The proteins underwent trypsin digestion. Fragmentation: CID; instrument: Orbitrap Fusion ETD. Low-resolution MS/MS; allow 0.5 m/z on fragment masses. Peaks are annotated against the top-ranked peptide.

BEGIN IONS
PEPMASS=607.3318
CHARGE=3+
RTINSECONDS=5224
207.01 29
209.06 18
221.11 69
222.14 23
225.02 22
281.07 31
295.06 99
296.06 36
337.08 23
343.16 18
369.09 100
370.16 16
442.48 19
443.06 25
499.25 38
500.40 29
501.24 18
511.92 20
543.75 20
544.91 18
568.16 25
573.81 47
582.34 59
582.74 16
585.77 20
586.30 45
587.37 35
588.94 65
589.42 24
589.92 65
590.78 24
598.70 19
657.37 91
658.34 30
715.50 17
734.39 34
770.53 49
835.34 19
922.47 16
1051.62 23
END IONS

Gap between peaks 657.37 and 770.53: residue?
Difference 113.16, in line with leucine or isoleucine (L/I) (residue mass 113.08).

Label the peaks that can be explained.
y5 (499.25) | y6 +S (586.30) | y7 +A (657.37) | y8 +L (770.53) | y11^2 +TSK (543.75) | b5 (734.39) | b6 +T (835.34) | b7 +S (922.47) | b9^2 +KL (582.34) | y3 or b2 (343.16) | y7 isotope (658.34)

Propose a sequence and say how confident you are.
RWIYDTSKLASGVPAR (confidence 0.99)